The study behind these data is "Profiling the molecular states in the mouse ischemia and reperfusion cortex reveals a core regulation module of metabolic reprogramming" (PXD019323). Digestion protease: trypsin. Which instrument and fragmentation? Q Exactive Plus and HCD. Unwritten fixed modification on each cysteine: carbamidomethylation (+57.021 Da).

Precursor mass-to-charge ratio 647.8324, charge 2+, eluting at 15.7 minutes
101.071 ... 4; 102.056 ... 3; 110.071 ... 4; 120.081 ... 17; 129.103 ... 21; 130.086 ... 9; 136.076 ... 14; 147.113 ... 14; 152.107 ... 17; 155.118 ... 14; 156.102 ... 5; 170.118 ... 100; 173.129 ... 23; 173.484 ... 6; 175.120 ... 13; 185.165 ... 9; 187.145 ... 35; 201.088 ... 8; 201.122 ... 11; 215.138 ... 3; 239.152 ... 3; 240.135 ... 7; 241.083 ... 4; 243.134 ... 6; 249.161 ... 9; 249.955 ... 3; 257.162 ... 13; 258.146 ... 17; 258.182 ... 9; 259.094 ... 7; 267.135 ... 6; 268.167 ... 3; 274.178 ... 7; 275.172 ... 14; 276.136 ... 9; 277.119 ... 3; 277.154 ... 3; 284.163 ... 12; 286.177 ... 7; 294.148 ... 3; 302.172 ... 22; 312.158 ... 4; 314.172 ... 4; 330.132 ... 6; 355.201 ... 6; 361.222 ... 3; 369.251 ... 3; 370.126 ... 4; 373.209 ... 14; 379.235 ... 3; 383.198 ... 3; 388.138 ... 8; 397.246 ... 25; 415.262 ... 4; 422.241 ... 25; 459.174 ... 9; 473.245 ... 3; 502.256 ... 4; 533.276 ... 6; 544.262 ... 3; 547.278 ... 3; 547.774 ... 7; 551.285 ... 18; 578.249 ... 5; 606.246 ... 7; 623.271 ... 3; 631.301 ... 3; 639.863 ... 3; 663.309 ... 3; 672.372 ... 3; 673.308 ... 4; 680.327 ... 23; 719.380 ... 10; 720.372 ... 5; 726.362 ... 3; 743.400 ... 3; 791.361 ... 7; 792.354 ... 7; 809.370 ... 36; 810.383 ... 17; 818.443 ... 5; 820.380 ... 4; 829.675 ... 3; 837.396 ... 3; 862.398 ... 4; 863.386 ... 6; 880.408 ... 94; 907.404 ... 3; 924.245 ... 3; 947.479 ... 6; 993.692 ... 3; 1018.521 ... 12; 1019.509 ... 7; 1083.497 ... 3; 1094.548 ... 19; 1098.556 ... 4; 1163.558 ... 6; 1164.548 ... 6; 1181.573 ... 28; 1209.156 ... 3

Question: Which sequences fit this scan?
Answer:
* ISK[hydroxyisobutyryl]AEEEFQK (confidence 0.90)

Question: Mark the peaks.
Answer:
- 147.11: y1
- 275.17: y2
- 422.24: y3
- 551.29: y4
- 680.33: y5
- 809.37: y6
- 880.41: y7
- 1094.55: y8
- 547.77: y8 2+
- 1181.57: y9
- 201.12: b2
- 129.10: y1-H2O
- 130.09: y1-NH3
- 257.16: y2-H2O
- 258.15: y2-NH3
- 533.28: y4-H2O
- 791.36: y6-H2O
- 862.40: y7-H2O
- 863.39: y7-NH3
- 1163.56: y9-H2O
- 1164.55: y9-NH3
- 397.25: b3-H2O
- 173.13: a2
- 201.09: AE internal
- 241.08: EE-H2O internal
- 258.18: K[hydroxyisobutyryl]A-CO internal
- 259.09: EE internal
- 274.18: SK[hydroxyisobutyryl]-CO internal
- 276.14: FQ internal
- 277.12: EF internal
- 284.16: SK[hydroxyisobutyryl]-H2O internal
- 286.18: K[hydroxyisobutyryl]A internal
- 302.17: SK[hydroxyisobutyryl] internal
- 330.13: AEE internal
- 355.20: SK[hydroxyisobutyryl]A-H2O internal
- 370.13: EEE-H2O internal
- 373.21: SK[hydroxyisobutyryl]A internal
- 388.14: EEE internal
- 459.17: AEEE internal
- 502.26: SK[hydroxyisobutyryl]AE internal
- 544.26: K[hydroxyisobutyryl]AEE internal
- 101.07: immonium Q
- 102.06: immonium E
- 120.08: immonium F

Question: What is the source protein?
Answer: Amphiphysin (Amph, Q7TQF7), residues 166 to 175 (shared; other genes: 1).